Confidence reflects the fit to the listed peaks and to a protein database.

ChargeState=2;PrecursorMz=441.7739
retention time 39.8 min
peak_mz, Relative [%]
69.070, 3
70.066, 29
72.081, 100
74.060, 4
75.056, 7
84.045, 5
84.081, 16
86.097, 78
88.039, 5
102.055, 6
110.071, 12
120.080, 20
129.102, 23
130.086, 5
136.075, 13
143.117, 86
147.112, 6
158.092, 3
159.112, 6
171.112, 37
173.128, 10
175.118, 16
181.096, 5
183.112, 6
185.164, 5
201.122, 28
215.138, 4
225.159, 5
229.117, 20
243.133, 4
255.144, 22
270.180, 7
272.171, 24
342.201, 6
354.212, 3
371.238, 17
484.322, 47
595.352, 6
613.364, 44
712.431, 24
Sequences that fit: {"GIVEIVPR": "high, 99%"}
Modifications: none; Chemical formula: C40H71N11O11; Precursor error: -0.2 ppm; Share of listed intensity explained: 80%; Cleavages seen: 6 of 7; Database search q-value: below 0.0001; Stretches of unproven order: G1-I2
Peaks accounted for: imm(V) (72.081); a2 (143.117); imm(L/I) (86.097); y4 (484.322); y5 (613.364); b2 (171.112); imm(P) (70.066); int(VE-CO) (201.122); y6 (712.431); y2 (272.171); y2-NH3 (255.144); int(VE) (229.117); y3 (371.238); y1 (175.118); b3 (270.180); imm(E) (102.055); y5-H2O (595.352); int(IVE) (342.201); imm(E-H2O) (84.045); int(EI) (243.133); int(EI-CO) (215.138); y1-NH3 (158.092); y3-NH3 (354.212)

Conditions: The origin of the sample is Phaeodactylum tricornutum. Conditions of this sample: material: cells. Digestion enzyme: trypsin. Tandem mass spectra were obtained on Q Exactive Plus.